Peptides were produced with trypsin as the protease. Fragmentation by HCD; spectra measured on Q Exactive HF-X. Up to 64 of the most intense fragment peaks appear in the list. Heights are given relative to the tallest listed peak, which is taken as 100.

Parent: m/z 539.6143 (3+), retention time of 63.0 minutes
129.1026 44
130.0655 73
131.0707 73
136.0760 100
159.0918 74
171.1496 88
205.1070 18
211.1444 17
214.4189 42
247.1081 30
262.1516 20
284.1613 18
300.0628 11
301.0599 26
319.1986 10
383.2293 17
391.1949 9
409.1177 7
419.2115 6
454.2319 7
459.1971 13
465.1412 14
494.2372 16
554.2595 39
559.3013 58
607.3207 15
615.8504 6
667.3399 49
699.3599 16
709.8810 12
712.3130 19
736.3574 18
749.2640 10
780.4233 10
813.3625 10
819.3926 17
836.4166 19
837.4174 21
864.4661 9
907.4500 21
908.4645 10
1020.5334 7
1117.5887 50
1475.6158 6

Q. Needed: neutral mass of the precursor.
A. 1615.821 Da, calculated as (m/z − 1.00728) × 3.

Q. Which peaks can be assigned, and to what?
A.
y2 262.1516
y3 391.1949
y4 554.2595
y5 667.3399
y6 780.4233
b4 494.2372
b5 607.3207
b6 736.3574
b7 837.4174
b7^2 419.2115
b7-H2O 819.3926
imm(Y) 136.0760

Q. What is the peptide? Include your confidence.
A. HLNELETIIYESR
Certainty: confident